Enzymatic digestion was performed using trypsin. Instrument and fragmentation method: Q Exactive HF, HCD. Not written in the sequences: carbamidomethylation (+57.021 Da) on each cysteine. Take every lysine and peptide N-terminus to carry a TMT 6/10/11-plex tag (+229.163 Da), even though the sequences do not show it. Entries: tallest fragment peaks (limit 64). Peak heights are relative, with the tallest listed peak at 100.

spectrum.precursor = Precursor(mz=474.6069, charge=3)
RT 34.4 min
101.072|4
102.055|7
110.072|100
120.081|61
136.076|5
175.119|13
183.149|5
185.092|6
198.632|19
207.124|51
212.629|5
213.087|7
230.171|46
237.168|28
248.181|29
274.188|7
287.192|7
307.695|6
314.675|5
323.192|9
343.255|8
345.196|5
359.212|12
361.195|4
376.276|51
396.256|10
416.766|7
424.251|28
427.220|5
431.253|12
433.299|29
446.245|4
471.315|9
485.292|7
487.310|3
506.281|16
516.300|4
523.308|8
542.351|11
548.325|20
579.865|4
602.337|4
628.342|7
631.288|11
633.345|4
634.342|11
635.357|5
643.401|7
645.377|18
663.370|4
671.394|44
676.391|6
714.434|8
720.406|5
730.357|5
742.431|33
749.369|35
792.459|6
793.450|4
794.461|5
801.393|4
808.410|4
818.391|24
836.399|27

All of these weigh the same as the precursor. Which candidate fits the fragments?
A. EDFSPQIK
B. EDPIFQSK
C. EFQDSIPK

Candidate C. The counts of b and y ions that match are 2 for A, 2 for B and 7 for C.

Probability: 99%
Marked peaks:
- 101.072: imm(Q)
- 102.055: imm(E)
- 120.081: imm(F)
- 230.171: intact tag
- 237.168: y2++
- 359.212: b1
- 376.276: y1
- 506.281: b2
- 634.342: b3
- 749.369: b4
- 818.391: b5-H2O
- 836.399: b5